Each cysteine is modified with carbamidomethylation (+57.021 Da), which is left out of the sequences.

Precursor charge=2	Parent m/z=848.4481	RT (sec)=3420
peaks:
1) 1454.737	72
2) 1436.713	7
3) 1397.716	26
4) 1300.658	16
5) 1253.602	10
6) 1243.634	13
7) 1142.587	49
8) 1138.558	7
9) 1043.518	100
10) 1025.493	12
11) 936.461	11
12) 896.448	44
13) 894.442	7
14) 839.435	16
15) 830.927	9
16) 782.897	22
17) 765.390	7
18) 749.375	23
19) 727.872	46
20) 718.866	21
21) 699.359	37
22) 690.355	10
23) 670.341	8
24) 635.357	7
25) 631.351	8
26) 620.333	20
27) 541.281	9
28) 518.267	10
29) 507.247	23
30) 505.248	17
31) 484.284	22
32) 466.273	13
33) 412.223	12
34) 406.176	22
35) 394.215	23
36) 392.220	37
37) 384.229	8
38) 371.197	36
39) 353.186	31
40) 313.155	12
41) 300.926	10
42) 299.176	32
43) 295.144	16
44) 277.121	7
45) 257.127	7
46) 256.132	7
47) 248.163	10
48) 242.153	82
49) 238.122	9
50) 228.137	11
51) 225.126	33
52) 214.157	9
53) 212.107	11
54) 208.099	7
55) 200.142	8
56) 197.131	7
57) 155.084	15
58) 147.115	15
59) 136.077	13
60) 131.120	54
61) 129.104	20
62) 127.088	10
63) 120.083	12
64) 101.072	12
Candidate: LQGPGTVFFEIDGSTK
Match probability: 0.99
Modified residues: none
Formula: C77H118N18O25
Calculated mass: 1694.8516 Da
Error: +17.7 ppm
Explained intensity: 70%
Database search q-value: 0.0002
Protein match: TIGR00266 family protein (RAK27_00865, A0AAW9K1D8)
Protein's organism: Carnobacterium maltaromaticum
Fragment assignments: 147.115 = y1+ | 248.163 = y2+ | 392.220 = y4+ | 507.247 = y5+ | 620.333 = y6+ | 749.375 = y7+ | 896.448 = y8+ | 1043.518 = y9+ | 1142.587 = y10+ | 1243.634 = y11+ | 1300.658 = y12+ | 1397.716 = y13+ | 699.359 = y13++ | 1454.737 = y14+ | 727.872 = y14++ | 242.153 = b2+ | 299.176 = b3+ | 129.104 = y1-H2O+ | 690.355 = y13-H2O++ | 1436.713 = y14-H2O+ | 718.866 = y14-H2O++ | 782.897 = y15-H2O++ | 225.126 = b2-NH3+ | 635.357 = b7-H2O+ | 214.157 = a2+ | 839.435 = precursor-H2O++ | 127.088 = internal GP-CO | 155.084 = internal GP | 212.107 = internal GPG | 238.122 = internal PGT-H2O | 256.132 = internal PGT | 277.121 = internal FE | 313.155 = internal GPGT | 394.215 = internal VFF | 101.072 = imm. Q | 120.083 = imm. F

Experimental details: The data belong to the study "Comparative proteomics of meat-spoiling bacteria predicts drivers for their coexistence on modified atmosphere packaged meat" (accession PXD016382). Experimental condition: material: bacterial cells; medium: meat simulation medium; time: exponential growth phase. Digestion protease: trypsin. Fragmentation: HCD; instrument: Q Exactive HF-X.